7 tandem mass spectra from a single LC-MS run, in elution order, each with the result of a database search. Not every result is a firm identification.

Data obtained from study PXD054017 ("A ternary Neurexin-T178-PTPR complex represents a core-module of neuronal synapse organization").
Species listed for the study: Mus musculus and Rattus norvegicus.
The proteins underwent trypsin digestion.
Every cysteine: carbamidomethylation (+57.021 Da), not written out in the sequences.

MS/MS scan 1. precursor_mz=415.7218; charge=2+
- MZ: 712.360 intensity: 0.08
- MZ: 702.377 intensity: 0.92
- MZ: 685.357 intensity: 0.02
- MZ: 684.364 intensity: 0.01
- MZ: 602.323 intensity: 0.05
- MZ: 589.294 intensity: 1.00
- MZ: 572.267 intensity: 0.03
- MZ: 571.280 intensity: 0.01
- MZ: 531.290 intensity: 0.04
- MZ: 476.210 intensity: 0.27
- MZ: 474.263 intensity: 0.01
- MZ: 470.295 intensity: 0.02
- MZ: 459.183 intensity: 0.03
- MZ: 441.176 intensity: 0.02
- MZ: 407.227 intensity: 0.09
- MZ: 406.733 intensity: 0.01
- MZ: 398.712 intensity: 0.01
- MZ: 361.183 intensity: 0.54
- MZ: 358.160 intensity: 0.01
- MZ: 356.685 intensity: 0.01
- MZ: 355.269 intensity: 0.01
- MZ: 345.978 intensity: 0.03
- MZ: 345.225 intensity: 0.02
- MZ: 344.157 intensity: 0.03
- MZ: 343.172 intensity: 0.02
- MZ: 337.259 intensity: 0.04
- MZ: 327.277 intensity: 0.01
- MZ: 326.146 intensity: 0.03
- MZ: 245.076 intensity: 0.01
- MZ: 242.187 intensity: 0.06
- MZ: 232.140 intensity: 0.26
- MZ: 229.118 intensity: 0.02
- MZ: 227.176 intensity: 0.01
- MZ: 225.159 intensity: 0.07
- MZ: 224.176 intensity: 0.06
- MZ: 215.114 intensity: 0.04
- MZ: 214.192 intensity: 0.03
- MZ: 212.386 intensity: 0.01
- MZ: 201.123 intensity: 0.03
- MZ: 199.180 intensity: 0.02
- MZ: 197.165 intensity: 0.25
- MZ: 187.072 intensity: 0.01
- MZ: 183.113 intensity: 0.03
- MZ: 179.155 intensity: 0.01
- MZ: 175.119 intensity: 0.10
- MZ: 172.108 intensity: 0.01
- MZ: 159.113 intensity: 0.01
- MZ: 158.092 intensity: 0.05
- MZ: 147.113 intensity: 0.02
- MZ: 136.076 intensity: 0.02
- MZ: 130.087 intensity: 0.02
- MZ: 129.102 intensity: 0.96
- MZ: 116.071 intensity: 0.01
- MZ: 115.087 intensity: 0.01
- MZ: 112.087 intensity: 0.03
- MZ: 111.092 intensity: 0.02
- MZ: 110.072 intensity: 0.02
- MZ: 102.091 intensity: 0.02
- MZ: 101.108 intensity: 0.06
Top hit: QLLDEGR
How sure: 98%
Peaks accounted for: 112.087 (immonium R-NH3), 158.092 (y1-NH3), 175.119 (y1), 187.072 (internal-EG), 199.180 (internal-LL-CO), 201.123 (internal-LD-CO), 215.114 (y2-NH3), 227.176 (internal-LL), 229.118 (internal-LD), 232.140 (y2), 245.076 (internal-DE), 343.172 (y3-H2O), 344.157 (y3-NH3), 358.160 (internal-LDE), 361.183 (y3), 459.183 (y4-NH3), 476.210 (y4), 571.280 (y5-H2O), 572.267 (y5-NH3), 589.294 (y5), 684.364 (y6-H2O), 685.357 (y6-NH3), 702.377 (y6)

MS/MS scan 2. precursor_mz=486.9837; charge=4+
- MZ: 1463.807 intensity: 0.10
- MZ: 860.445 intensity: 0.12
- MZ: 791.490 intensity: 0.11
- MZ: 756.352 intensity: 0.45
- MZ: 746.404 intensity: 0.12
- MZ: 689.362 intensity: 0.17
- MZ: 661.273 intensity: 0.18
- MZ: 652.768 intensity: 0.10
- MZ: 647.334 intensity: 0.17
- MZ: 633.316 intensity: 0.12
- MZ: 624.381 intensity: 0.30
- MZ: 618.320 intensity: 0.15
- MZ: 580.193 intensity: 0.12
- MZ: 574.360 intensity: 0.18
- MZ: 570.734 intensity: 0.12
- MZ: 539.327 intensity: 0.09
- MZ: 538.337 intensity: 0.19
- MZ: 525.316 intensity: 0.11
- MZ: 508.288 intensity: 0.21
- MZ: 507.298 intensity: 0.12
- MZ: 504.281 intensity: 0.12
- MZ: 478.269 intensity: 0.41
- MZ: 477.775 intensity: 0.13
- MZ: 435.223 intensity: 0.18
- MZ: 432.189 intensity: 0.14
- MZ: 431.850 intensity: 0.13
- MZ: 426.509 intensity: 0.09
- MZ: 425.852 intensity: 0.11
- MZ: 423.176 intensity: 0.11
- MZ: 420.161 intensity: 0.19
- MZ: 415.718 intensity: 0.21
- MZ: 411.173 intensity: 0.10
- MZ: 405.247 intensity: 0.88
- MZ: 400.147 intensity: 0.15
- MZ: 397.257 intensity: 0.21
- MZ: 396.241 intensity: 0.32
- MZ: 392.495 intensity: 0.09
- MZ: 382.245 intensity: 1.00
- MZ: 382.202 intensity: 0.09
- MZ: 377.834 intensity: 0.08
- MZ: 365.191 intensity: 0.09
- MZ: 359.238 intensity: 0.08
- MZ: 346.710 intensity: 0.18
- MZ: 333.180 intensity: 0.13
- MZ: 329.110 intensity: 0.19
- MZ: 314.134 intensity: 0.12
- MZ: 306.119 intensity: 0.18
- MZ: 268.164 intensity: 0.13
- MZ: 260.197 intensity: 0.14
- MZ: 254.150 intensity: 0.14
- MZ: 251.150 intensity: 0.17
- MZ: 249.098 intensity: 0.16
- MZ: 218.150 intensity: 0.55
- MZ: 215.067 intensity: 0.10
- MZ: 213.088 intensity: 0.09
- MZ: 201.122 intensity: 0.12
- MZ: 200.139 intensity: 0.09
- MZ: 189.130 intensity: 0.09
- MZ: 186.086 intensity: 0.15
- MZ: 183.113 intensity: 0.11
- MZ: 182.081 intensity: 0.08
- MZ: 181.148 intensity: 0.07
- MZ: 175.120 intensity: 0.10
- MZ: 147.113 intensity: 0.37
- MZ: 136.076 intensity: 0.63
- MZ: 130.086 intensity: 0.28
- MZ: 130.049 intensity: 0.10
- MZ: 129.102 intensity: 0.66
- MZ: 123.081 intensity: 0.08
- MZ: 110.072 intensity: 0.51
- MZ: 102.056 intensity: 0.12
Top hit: [-17.0265]-QGHNCHKPDTYVQHIK
How sure: 99%
Peaks accounted for: 110.072 (immonium H), 129.102 (y1-H2O), 130.086 (y1-NH3), 136.076 (immonium Y), 147.113 (y1), 260.197 (y2), 306.119 (b3), 314.134 (internal-PDT), 365.191 (internal-VQH), 397.257 (y3), 420.161 (b4), 423.176 (b7++), 508.288 (y4-NH3), 525.316 (y4), 570.734 (b10-H2O++), 580.193 (b5), 624.381 (y5), 652.768 (b11-NH3++), 661.273 (b11++)

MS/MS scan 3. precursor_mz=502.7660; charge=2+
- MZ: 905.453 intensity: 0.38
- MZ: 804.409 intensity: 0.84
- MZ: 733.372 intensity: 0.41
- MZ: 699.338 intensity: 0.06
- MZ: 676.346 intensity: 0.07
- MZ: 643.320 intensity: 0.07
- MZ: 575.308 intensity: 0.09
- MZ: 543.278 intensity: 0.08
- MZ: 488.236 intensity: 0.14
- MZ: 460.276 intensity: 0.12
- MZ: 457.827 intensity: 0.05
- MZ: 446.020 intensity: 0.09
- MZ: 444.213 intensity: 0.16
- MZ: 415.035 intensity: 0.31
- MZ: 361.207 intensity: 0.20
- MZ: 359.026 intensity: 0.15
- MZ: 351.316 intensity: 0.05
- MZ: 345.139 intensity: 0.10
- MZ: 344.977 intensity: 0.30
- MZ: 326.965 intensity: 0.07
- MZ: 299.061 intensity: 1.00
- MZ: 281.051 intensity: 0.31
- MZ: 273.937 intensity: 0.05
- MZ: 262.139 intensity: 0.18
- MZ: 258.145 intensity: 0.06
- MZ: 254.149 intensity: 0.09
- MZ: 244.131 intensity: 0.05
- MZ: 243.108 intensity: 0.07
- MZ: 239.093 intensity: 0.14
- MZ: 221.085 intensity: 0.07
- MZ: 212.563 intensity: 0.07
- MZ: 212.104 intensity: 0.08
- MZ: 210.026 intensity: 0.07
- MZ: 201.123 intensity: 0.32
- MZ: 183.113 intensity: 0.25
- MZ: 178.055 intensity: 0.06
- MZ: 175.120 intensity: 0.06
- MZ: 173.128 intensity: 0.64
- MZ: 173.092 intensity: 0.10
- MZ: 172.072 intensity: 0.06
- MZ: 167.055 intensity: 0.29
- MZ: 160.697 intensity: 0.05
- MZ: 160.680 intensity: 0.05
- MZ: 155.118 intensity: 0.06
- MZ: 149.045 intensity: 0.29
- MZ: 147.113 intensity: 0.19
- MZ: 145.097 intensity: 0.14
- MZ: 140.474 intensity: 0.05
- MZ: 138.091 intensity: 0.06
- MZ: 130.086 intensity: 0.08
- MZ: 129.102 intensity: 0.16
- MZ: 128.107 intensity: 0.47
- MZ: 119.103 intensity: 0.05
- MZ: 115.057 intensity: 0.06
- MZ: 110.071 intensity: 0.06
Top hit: unidentified

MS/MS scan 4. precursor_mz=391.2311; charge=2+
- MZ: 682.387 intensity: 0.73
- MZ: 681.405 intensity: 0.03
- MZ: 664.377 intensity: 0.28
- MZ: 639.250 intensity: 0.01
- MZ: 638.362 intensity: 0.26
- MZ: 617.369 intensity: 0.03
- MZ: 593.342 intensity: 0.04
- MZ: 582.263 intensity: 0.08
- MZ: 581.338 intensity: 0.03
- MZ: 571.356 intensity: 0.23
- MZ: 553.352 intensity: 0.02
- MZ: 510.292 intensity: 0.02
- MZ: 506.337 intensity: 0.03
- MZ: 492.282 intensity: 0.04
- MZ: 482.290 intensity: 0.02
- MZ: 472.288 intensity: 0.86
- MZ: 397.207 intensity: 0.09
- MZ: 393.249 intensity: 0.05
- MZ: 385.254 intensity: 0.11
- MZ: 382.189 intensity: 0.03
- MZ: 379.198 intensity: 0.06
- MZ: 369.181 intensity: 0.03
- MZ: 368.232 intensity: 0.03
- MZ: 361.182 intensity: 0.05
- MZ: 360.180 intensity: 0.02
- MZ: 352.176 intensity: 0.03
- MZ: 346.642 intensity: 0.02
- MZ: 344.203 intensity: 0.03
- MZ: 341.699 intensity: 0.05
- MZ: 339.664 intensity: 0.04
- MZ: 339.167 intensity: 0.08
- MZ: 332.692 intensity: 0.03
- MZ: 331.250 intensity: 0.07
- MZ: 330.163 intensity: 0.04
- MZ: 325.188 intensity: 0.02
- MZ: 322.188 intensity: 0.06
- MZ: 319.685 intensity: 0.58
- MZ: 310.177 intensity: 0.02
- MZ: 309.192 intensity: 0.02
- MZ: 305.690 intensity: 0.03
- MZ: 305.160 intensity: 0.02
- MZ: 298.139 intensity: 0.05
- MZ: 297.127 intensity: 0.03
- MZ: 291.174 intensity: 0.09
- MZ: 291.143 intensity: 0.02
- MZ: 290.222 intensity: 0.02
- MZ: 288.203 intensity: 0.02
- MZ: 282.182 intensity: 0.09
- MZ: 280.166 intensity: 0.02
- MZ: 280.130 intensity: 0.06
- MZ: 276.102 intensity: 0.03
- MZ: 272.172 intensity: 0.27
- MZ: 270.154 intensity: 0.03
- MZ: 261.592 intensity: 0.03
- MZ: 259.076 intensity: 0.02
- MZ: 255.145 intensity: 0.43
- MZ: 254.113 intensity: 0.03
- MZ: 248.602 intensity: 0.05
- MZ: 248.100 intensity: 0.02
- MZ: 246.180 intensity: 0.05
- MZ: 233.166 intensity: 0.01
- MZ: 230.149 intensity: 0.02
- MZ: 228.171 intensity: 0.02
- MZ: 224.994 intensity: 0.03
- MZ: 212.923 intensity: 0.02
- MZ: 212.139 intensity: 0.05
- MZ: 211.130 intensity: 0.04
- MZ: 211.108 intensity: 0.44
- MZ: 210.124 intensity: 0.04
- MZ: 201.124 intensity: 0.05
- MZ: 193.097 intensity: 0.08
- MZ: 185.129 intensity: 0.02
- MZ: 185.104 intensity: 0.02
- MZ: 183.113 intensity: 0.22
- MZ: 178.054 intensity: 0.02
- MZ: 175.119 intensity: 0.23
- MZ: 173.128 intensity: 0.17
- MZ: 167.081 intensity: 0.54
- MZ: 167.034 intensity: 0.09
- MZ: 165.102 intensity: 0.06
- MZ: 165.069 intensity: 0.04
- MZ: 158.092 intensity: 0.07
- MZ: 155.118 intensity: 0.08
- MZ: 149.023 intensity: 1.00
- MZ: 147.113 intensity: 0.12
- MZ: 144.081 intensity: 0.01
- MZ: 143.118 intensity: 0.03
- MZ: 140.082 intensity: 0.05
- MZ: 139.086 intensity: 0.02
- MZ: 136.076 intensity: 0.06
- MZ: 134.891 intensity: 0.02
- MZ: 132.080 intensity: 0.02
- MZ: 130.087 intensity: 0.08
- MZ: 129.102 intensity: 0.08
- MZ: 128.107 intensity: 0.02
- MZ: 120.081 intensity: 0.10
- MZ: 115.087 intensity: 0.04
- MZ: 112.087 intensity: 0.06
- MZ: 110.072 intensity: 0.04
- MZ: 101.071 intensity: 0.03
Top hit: [+42.0106]-APSVLPR
How sure: 55%
Competing matches: other (confidence 45%)
Peaks accounted for: 112.087 (immonium R-NH3), 158.092 (y1-NH3), 175.119 (y1), 183.113 (a2), 193.097 (b2-H2O), 211.108 (b2), 255.145 (y2-NH3), 272.172 (y2), 280.130 (b3-H2O), 298.139 (b3), 368.232 (y3-NH3), 379.198 (b4-H2O), 385.254 (y3), 397.207 (b4), 492.282 (b5-H2O), 510.292 (b5), 571.356 (y5)

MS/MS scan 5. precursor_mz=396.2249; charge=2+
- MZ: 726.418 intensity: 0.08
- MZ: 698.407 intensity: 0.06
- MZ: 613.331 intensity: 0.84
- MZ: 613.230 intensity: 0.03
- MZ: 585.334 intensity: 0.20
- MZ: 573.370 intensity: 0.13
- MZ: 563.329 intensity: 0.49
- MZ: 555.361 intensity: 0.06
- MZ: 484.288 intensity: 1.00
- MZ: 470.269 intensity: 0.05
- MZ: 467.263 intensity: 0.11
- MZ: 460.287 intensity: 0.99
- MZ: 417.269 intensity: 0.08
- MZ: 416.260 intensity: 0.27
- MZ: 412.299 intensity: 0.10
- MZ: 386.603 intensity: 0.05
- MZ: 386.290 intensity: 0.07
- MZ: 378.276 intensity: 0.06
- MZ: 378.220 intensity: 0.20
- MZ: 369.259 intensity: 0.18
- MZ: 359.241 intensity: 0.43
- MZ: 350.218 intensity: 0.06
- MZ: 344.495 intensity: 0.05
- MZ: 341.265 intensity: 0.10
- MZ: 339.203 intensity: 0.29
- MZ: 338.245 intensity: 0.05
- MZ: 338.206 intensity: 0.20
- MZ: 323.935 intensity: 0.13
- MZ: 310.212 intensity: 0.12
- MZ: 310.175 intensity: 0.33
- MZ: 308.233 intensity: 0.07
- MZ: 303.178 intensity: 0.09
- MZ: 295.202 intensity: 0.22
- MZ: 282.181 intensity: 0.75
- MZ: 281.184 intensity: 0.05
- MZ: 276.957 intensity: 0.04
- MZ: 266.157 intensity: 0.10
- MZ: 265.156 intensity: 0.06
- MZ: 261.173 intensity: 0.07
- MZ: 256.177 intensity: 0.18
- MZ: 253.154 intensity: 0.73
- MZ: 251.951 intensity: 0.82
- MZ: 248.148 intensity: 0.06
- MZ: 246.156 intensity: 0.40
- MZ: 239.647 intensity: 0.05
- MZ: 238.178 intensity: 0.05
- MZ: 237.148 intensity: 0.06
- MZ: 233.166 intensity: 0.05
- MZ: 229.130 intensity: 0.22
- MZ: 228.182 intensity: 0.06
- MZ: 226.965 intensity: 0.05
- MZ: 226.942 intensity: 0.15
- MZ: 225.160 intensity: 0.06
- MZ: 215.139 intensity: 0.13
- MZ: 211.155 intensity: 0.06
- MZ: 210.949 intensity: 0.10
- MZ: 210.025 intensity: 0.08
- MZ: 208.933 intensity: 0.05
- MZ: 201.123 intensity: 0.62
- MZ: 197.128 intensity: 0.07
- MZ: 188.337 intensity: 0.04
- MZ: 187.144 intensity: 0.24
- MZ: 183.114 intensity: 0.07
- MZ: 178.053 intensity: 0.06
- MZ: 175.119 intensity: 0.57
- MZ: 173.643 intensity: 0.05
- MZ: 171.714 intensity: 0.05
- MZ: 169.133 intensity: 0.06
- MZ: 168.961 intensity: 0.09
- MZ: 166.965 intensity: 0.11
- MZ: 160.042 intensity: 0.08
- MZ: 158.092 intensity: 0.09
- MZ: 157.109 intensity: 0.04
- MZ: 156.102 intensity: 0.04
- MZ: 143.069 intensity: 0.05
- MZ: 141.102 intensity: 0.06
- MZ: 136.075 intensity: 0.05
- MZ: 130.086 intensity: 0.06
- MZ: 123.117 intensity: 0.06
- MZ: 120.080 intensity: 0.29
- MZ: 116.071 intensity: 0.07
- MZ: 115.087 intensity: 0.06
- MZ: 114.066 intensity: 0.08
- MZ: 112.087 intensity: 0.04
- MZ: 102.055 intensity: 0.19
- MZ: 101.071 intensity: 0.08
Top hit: LDFGLAR
How sure: 75%
Competing matches: TVMTLAR (confidence 10%)
The evidence is split between these peptides.
Peaks accounted for under the best match: 112.087 (immonium R-NH3), 120.080 (immonium F), 157.109 (y1-H2O), 158.092 (y1-NH3), 175.119 (y1), 201.123 (a2), 229.130 (y2-NH3), 246.156 (y2), 359.241 (y3), 416.260 (y4), 563.329 (y5)

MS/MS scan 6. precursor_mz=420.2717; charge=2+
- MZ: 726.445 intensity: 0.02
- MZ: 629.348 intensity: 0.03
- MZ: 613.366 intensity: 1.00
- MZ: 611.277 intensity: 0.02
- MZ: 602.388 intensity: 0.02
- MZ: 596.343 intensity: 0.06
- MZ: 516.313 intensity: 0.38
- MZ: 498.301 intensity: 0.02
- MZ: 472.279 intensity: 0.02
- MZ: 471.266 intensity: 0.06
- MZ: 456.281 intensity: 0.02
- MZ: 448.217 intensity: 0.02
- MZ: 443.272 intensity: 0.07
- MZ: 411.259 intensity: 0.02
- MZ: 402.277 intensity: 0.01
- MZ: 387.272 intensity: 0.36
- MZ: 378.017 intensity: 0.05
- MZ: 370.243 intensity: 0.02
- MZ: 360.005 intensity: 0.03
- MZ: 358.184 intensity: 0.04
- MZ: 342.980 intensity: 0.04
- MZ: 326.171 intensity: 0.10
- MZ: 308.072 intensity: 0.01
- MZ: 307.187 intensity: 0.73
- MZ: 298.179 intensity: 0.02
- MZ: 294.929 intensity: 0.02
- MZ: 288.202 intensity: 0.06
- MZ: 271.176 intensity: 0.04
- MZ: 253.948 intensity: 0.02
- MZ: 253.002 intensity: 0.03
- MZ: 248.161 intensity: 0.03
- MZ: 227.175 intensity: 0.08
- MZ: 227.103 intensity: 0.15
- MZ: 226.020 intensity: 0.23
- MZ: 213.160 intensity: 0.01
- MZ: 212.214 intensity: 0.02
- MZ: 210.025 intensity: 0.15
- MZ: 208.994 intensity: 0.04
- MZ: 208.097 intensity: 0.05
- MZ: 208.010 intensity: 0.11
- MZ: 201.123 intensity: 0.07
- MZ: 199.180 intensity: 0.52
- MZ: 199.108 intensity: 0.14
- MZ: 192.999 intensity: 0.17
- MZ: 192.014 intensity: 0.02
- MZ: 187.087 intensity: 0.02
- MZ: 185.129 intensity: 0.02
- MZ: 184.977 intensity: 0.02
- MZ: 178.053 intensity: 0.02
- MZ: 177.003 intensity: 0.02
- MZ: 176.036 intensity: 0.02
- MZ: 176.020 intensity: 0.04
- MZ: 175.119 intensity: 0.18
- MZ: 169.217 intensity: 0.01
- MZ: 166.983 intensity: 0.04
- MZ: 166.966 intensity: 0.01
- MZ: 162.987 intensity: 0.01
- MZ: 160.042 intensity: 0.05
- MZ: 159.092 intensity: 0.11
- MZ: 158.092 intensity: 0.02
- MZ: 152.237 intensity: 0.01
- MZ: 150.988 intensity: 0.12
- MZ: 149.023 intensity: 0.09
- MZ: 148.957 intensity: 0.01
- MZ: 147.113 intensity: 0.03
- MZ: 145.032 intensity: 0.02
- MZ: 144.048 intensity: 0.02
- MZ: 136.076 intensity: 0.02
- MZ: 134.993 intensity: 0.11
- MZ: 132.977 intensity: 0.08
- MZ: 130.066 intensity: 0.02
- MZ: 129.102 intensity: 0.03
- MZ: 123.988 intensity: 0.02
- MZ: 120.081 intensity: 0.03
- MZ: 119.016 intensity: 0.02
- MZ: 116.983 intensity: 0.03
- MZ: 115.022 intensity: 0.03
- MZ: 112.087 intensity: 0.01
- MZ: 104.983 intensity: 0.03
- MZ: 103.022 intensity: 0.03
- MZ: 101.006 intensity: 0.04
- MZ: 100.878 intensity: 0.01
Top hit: LLPEVLR
How sure: 95%
Peaks accounted for: 112.087 (immonium R-NH3), 158.092 (y1-NH3), 175.119 (y1), 199.108 (internal-PE-CO), 199.180 (a2), 213.160 (internal-VL), 227.103 (internal-PE), 227.175 (b2), 271.176 (y2-NH3), 288.202 (y2), 298.179 (y5-H2O++), 307.187 (y5++), 326.171 (internal-PEV), 370.243 (y3-NH3), 387.272 (y3), 498.301 (y4-H2O), 516.313 (y4), 596.343 (y5-NH3), 613.366 (y5), 726.445 (y6)

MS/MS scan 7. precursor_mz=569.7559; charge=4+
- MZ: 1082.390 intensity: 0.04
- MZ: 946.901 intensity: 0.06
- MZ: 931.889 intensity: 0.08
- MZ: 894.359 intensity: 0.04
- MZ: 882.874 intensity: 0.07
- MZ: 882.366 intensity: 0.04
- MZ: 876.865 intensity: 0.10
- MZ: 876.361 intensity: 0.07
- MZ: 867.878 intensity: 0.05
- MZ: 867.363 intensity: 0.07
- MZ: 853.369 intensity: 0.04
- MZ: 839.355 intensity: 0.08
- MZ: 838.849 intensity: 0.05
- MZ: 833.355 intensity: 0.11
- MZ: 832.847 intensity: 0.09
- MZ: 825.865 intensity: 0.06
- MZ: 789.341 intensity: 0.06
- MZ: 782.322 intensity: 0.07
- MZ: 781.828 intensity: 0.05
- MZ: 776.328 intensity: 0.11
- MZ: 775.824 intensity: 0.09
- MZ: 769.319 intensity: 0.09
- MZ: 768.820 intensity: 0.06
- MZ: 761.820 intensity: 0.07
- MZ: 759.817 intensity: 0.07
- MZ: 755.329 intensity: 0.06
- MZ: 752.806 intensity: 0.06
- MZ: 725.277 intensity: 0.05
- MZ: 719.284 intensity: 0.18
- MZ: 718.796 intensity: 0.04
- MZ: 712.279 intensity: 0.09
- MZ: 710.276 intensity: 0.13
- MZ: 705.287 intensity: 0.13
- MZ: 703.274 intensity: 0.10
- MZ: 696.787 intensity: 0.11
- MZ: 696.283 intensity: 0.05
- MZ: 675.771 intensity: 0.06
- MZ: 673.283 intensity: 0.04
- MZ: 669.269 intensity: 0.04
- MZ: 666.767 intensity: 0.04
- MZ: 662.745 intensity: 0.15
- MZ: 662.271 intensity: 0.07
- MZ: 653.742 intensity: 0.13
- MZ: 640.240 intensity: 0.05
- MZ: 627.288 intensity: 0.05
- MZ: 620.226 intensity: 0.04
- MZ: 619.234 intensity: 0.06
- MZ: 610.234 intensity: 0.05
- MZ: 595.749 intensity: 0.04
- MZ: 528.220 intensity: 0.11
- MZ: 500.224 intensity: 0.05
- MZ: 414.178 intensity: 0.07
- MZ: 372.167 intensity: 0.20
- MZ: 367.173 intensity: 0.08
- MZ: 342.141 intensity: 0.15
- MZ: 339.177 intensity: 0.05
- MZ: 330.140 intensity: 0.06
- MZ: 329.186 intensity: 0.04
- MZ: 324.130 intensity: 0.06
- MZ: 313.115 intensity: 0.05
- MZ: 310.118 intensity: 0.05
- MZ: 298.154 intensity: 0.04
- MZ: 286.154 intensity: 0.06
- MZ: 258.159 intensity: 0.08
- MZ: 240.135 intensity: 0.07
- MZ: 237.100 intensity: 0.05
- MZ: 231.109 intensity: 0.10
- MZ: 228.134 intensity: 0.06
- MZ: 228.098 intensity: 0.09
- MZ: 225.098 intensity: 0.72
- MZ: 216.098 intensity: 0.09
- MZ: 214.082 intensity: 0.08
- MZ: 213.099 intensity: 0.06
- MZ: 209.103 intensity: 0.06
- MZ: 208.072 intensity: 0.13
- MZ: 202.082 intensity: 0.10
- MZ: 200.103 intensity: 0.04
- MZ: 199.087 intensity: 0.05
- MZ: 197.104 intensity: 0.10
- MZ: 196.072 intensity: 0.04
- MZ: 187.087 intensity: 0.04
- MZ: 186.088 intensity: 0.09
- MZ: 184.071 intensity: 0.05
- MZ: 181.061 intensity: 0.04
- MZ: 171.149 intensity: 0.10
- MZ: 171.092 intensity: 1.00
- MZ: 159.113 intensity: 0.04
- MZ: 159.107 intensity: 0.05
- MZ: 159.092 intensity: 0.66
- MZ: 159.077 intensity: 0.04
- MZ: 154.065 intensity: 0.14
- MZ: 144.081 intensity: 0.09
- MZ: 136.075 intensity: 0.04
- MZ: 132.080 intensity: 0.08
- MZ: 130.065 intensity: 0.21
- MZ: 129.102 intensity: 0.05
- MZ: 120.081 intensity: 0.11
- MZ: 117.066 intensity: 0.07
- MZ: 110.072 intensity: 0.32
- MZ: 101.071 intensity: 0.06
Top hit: unknown